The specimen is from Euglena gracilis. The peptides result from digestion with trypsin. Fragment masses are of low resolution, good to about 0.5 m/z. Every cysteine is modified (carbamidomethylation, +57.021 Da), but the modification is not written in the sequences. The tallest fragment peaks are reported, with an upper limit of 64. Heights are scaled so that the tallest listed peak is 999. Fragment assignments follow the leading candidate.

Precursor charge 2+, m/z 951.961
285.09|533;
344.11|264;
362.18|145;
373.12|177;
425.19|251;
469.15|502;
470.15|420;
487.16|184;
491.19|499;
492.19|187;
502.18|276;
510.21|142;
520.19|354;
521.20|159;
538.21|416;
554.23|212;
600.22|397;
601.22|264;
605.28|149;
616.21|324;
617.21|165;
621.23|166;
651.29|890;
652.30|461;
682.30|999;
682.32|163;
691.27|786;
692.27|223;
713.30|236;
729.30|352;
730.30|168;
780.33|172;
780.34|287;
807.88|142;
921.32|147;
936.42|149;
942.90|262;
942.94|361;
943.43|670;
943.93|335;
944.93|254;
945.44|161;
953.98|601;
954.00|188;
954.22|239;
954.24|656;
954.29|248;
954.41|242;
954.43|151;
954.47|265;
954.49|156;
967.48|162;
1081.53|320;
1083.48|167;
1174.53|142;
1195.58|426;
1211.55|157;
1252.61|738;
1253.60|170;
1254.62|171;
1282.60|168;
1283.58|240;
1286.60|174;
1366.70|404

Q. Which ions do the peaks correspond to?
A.
* 425.19 = y_3 +MFK
* 554.23 = y_4 +E
* 682.30 = y_5 +Q
* 967.48 = y_8 +TAI
* 1081.53 = y_9 +N
* 1195.58 = y_10 +N
* 1252.61 = y_11 +G
* 538.21 = b_5
* 651.29 = b_6 +I
* 936.42 = b_9 +GNN
* 373.12 = b_4-H2O
* 520.19 = b_5-H2O
* 510.21 = a_5
* 943.43 = parent-H2O(2+)
* 521.20 = b_5-H2O iso1
* 652.30 = b_6 iso1
* 1253.60 = y_11 iso1

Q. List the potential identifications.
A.
  MSATFIGNNTAIQEMFK (prob. 99%)

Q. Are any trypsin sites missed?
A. No missed sites.